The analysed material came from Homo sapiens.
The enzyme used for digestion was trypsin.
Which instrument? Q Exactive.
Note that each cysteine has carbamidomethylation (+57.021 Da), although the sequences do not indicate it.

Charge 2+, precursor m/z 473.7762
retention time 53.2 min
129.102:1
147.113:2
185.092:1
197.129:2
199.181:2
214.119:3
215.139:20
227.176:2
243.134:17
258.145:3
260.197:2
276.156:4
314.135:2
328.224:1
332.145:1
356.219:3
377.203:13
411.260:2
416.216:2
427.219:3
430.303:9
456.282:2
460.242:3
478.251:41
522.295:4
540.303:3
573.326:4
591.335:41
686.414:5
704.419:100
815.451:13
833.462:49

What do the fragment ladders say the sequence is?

The precursor, m/z 473.7762 with charge state 2+, has neutral mass 945.538 Da.

The y series goes from the C-terminus, and its starting value is water plus a proton (19.018):
y1 147.113: +128.095 = K
y2 276.156: +129.043 = E
y3 377.203: +101.047 = T
y4 478.251: +101.048 = T
y5 591.335: +113.084 = L/I
y6 704.419: +113.084 = L/I
y7 833.462: +129.043 = E
From the final y ion to the whole peptide (MH+): 113.08 = L/I

b series, reading in from the N-terminus, initial value a proton (1.007):
b2 243.134: +242.127 = a gap, perhaps E + L/I, or K + N
b3 356.219: +113.085 = L/I

matched_peptide = LEIITTEK; calculated_mass = 945.538 Da. The masses do not tell L from I, so that choice is not read from the ladders.

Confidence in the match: 99%
Assigned peaks: 129.102 = y1-18 | 147.113 = y1 | 199.181 = internal-II-28 | 215.139 = a2 | 227.176 = internal-II | 243.134 = b2 | 258.145 = y2-18 | 276.156 = y2 | 314.135 = internal-TTE-18 | 328.224 = a3 | 332.145 = internal-TTE | 356.219 = b3 | 377.203 = y3 | 460.242 = y4-18 | 478.251 = y4 | 573.326 = y5-18 | 591.335 = y5 | 686.414 = y6-18 | 704.419 = y6 | 815.451 = y7-18 | 833.462 = y7